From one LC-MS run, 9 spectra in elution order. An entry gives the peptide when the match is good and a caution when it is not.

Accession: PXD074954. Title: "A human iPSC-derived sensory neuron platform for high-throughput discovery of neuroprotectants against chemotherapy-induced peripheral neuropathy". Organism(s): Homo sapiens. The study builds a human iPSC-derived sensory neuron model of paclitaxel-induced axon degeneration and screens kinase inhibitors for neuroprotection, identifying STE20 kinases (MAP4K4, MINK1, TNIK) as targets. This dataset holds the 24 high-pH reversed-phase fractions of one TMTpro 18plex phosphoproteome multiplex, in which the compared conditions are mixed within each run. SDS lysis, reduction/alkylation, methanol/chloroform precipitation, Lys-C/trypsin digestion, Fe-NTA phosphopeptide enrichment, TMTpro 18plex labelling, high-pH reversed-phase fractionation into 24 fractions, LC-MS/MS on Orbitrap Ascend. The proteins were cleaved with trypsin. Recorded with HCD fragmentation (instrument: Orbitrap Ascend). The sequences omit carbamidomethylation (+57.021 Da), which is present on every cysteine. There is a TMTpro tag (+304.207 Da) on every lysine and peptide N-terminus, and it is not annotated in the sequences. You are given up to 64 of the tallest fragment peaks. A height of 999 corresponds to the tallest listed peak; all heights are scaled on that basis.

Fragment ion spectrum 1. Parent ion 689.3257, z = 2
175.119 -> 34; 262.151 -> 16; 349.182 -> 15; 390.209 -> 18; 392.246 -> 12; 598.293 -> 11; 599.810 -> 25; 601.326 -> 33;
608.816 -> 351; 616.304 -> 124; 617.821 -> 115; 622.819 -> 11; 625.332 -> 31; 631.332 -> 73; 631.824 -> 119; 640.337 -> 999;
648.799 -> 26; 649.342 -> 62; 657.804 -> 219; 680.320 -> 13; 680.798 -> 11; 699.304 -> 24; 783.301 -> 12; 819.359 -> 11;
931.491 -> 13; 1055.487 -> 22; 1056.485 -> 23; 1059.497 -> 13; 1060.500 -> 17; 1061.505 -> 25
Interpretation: RGTGGS(+79.97)ESSR
ID confidence: 60%
Could also be: RGT(+79.97)GGSESSR, 30%
Labelled peaks, assuming the first:
640.337 → p-H3PO4^2
175.119 → y1
262.151 → y2
349.182 → y3
931.491 → b7-H3PO4
680.320 → p-H2O^2
819.359 → y9-H3PO4

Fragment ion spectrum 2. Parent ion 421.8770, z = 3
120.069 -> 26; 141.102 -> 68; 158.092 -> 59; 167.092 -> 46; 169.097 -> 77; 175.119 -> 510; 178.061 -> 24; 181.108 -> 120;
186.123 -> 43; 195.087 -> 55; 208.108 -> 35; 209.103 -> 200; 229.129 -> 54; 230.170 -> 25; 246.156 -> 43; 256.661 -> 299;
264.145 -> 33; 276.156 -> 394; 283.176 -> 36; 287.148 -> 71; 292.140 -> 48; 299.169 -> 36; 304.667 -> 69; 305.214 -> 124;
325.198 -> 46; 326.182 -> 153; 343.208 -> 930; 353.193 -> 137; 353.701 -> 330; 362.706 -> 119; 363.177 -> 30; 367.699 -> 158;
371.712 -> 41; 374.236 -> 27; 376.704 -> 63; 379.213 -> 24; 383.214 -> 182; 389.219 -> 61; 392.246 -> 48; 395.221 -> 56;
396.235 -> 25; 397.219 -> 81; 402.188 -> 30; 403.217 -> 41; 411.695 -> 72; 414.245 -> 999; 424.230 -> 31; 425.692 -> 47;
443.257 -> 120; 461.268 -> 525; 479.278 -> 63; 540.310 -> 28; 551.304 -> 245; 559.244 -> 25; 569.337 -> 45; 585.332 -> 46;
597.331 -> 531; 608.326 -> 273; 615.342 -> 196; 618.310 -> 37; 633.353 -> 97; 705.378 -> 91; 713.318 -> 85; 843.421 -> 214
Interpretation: SS(+79.97)PGHAPAR
ID confidence: 98%
Error: -0.1 ppm | Stretches of unproven order: none
Labelled peaks:
414.245 → y4
343.208 → y3
461.268 → b2-H3PO4
175.119 → y1
276.156 → y5^2
608.326 → y6
551.304 → y5
209.103 → int(HA)
615.342 → b4-H3PO4
326.182 → y3-NH3
353.193 → y7^2
305.214 → whole tag
181.108 → int(HA-CO)
705.378 → y7
713.318 → b4
397.219 → y4-NH3
169.097 → int(AP)
304.667 → y6^2
141.102 → int(AP-CO)
376.704 → b5-H3PO4^2
389.219 → p-H3PO4^3
158.092 → y1-NH3
195.087 → int(GH)
229.129 → y2-NH3
392.246 → b1
292.140 → int(PGH)
425.692 → b5^2
167.092 → int(GH-CO)
325.198 → y3-H2O
246.156 → y2
363.177 → int(PGHA)
396.235 → y4-H2O
559.244 → b2

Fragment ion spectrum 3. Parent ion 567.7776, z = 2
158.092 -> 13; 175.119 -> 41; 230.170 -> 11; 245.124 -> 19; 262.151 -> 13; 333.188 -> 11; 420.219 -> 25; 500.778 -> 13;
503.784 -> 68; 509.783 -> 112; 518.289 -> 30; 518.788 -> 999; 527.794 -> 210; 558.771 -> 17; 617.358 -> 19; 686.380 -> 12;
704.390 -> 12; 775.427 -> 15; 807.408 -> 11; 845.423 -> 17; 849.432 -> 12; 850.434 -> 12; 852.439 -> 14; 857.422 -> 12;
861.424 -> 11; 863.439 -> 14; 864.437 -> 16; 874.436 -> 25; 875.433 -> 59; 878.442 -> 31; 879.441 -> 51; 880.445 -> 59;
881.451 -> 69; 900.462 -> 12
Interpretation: GSS(+79.97)VSASR
ID confidence: 50%
Could also be: GS(+79.97)SVSASR, 45%
Labelled peaks, assuming the first:
518.788 → p-H3PO4^2
175.119 → y1
518.289 → b3-H3PO4
420.219 → y4
617.358 → b4-H3PO4
245.124 → y2-NH3
558.771 → p-H2O^2
775.427 → b6-H3PO4
158.092 → y1-NH3
262.151 → y2
704.390 → b5-H3PO4
333.188 → y3

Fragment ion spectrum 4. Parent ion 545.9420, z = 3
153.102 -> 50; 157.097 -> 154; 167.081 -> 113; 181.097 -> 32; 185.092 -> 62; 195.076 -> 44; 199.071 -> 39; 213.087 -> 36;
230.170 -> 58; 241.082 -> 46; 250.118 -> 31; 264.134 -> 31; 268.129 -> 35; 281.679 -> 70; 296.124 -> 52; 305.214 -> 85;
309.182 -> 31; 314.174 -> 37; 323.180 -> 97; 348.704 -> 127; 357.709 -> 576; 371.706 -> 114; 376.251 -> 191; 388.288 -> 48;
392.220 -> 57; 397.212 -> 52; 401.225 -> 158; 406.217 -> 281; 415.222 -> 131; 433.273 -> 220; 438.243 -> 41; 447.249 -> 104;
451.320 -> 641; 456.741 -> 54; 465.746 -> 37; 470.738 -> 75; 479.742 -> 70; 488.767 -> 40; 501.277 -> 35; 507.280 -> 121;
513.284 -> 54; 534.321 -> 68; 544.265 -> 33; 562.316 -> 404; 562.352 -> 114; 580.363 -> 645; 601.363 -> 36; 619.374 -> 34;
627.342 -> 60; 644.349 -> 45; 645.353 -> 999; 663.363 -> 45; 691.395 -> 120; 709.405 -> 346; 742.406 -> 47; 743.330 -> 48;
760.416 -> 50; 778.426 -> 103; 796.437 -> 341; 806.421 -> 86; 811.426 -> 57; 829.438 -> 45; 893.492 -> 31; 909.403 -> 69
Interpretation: AGET(+79.97)PSEEK
ID confidence: 99%
Error: -0.5 ppm | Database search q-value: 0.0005 | Stretches of unproven order: none
Labelled peaks:
645.353 → b4-H3PO4
580.363 → y2
451.320 → y1
562.316 → b3
709.405 → y3
796.437 → y4
433.273 → b2
376.251 → b1
157.097 → int(PS-CO)
691.395 → y3-H2O
562.352 → y2-H2O
167.081 → int(PS-H2O)
447.249 → y5^2
778.426 → y4-H2O
305.214 → whole tag
281.679 → y2-H2O^2
909.403 → b6-H2O
534.321 → a3
185.092 → int(PS)
513.284 → p-H3PO4^3
743.330 → b4
742.406 → b5-H3PO4
829.438 → b6-H3PO4
438.243 → y5-H2O^2
488.767 → y6-H3PO4^2
893.492 → y5

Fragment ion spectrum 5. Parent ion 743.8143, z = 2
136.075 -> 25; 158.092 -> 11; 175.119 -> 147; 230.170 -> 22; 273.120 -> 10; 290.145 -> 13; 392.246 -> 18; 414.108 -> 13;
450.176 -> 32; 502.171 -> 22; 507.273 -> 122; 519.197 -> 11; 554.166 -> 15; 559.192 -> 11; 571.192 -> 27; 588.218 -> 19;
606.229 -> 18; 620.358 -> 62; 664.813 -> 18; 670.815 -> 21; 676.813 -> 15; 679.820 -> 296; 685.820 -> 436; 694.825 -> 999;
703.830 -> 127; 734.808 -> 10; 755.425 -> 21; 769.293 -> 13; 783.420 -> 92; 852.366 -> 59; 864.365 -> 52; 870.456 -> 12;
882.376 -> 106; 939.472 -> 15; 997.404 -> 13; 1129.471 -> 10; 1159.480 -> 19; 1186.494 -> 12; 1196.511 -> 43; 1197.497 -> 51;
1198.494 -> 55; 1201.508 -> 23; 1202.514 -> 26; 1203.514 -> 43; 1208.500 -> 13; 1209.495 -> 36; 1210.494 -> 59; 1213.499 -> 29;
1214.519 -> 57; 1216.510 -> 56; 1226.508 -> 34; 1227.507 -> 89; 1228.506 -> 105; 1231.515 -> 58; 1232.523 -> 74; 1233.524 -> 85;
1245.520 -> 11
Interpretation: SDLYSS(+79.97)CDR
ID confidence: 95%
Error: +0.6 ppm | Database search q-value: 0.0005 | Stretches of unproven order: none
Labelled peaks:
694.825 → p-H3PO4^2
175.119 → y1
507.273 → b2
882.376 → y7-H3PO4
783.420 → b4
620.358 → b3
1214.519 → b8-H3PO4
450.176 → y3
136.075 → imm. Y
755.425 → a4
392.246 → b1
606.229 → y5-H3PO4
939.472 → b6-H3PO4
290.145 → y2
769.293 → y6-H3PO4
997.404 → y8-H3PO4
870.456 → b5
519.197 → y4-H3PO4
158.092 → y1-NH3
734.808 → p-H2O^2
273.120 → y2-NH3

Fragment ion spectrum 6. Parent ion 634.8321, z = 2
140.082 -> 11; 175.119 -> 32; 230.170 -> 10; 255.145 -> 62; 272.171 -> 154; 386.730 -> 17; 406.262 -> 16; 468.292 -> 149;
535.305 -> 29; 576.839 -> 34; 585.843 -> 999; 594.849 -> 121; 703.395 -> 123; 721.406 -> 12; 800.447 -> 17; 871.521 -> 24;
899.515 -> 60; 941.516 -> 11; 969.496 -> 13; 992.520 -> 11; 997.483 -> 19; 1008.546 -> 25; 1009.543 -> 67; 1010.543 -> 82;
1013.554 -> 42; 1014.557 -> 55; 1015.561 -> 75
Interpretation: TEVS(+79.97)PVPR
ID confidence: 99%
Error: -0.1 ppm | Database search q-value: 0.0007 | Stretches of unproven order: V3-S4, P5-V6
Labelled peaks:
585.843 → p-H3PO4^2
272.171 → y2
468.292 → y4
703.395 → b4-H3PO4
255.145 → y2-NH3
899.515 → b6-H3PO4
175.119 → y1
535.305 → b2
997.483 → b6
800.447 → b5-H3PO4
406.262 → b1
969.496 → a6

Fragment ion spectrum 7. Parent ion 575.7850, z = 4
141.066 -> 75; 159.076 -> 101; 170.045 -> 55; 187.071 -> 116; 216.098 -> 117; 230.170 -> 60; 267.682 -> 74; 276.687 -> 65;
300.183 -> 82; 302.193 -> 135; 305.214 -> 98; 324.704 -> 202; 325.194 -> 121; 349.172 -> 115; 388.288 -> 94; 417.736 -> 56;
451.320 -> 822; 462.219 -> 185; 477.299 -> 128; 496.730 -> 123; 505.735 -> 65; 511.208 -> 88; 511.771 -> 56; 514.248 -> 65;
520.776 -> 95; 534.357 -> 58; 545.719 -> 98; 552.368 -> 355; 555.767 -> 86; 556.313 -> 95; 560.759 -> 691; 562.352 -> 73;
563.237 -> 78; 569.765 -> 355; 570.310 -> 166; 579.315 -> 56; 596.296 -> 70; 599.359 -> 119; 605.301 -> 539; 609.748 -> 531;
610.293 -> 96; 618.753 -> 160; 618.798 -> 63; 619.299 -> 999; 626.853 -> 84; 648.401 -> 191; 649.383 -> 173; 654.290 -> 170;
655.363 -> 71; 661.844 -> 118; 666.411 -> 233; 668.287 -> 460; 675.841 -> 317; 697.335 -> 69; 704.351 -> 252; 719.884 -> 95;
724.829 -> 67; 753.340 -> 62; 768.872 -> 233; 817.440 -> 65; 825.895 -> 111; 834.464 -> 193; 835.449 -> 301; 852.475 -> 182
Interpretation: S(+79.97)RS(+79.97)PESQVIGENTK
ID confidence: 99%
Error: +0.1 ppm | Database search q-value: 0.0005 | Stretches of unproven order: S1-E5, S6-Q7
Labelled peaks:
619.299 → b8-H3PO4^2
451.320 → y1
609.748 → b7-H2O^2
668.287 → b8^2
552.368 → y2
569.765 → b7-H3PO4^2
675.841 → b9-H3PO4^2
835.449 → y5-NH3
704.351 → b10-H3PO4^2
666.411 → y3
768.872 → b11-H3PO4^2
324.704 → y3-H2O^2
834.464 → y5-H2O
648.401 → y3-H2O
462.219 → b5-H3PO4^2
852.475 → y5
649.383 → y3-NH3
618.753 → b7^2
325.194 → y3-NH3^2
216.098 → int(SQ)
187.071 → int(GE)
349.172 → b3-H3PO4^2
825.895 → b12-H3PO4^2
159.076 → int(GE-CO)
305.214 → whole tag
545.719 → b6-H2O^2
511.208 → b5^2
267.682 → y2-H2O^2
697.335 → b3-H3PO4
724.829 → b9^2
276.687 → y2^2
505.735 → b6-H3PO4^2
753.340 → b10^2
534.357 → y2-H2O
417.736 → y5-H2O^2

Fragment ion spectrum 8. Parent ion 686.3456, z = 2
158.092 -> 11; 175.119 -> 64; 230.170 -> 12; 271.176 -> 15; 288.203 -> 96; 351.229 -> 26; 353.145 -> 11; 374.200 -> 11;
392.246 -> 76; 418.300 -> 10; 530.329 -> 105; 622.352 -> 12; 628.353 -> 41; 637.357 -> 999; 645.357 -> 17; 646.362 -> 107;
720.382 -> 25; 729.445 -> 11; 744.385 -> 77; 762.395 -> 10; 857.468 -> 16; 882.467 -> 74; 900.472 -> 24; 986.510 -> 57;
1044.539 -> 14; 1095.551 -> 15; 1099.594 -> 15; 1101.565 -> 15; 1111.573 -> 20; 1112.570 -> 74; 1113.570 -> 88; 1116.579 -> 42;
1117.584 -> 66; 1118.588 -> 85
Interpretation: SPAS(+79.97)DLELR
ID confidence: 85%
Could also be: S(+79.97)PASDLELR, 15%
Error: -0.1 ppm | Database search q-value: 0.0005 | Stretches of unproven order: P2-S4, L6-E7
Labelled peaks, assuming the first:
637.357 → p-H3PO4^2
530.329 → y4
288.203 → y2
744.385 → b5-H3PO4
392.246 → b1
882.467 → y8-H3PO4
175.119 → y1
986.510 → b7-H3PO4
645.357 → y5
857.468 → b6-H3PO4
271.176 → y2-NH3
1099.594 → b8-H3PO4
158.092 → y1-NH3

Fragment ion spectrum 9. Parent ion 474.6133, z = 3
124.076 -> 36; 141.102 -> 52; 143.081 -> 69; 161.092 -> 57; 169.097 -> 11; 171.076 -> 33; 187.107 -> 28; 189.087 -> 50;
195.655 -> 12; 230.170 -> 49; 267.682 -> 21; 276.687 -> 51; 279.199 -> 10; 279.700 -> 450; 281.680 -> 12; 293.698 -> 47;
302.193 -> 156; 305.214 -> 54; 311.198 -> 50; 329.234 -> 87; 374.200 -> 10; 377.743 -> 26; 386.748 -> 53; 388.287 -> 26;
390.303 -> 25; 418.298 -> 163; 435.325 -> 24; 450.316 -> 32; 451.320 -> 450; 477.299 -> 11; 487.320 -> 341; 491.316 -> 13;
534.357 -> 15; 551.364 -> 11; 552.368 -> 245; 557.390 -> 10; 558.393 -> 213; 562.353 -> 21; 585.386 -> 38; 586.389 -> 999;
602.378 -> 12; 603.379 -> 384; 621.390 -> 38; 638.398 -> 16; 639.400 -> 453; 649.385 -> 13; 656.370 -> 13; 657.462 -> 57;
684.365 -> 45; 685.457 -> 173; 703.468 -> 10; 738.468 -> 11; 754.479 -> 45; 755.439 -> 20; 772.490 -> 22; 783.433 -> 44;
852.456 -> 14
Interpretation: IS(+79.97)VVSTK
ID confidence: 99%
Error: -0.5 ppm | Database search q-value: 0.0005 | Stretches of unproven order: S2-V3
Labelled peaks:
586.389 → b3-H3PO4
639.400 → y3
451.320 → y1
487.320 → b2-H3PO4
552.368 → y2
685.457 → b4-H3PO4
418.298 → b1
161.092 → int(ST-CO)
305.214 → whole tag
276.687 → y2^2
311.198 → y3-H2O^2
189.087 → int(ST)
684.365 → b3
783.433 → b4
621.390 → y3-H2O
171.076 → int(ST-H2O)
187.107 → int(VS)
390.303 → a1
772.490 → b5-H3PO4
267.682 → y2-H2O^2
755.439 → a4
534.357 → y2-H2O
852.456 → b5-H2O
656.370 → a3
738.468 → y4
169.097 → int(VS-H2O)